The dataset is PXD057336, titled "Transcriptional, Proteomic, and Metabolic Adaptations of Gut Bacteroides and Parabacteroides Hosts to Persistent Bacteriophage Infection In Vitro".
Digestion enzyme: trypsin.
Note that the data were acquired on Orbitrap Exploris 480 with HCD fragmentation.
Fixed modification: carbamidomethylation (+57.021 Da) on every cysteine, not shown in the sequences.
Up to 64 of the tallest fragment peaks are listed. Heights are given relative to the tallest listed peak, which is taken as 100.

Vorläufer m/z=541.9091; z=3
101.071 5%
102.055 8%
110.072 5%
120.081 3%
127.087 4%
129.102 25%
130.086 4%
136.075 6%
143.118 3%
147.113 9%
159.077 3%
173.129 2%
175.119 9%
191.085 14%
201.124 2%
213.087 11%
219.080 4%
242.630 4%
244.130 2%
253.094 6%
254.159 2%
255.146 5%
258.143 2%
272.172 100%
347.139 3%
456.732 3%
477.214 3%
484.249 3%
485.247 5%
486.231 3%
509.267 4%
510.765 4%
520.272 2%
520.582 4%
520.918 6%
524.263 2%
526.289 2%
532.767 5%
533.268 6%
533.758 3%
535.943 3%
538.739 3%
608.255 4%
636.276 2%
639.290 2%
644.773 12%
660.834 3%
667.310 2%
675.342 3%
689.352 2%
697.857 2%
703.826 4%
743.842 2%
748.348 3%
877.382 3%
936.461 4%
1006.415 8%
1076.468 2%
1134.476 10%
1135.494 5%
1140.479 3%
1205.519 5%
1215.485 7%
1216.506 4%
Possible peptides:
- M[Oxidation]AQEERYSEPDPR: 90%
Modified residues: oxidation on M1
Chemical formula: C66H102N20O26S
Precursor error: +3.7 ppm
Matched intensity: 42%
Bonds covered: 5 of 12
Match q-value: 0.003
Identified fragments: 175.119: y1 | 272.172: y2 | 484.249: y4 | 242.630: y4++ | 639.290: y10++ | 219.080: b2 | 347.139: b3 | 254.159: y2-H2O | 255.146: y2-NH3 | 1076.468: b9-CH4SO | 191.085: a2 | 101.071: immonium Q | 102.055: immonium E | 136.075: immonium Y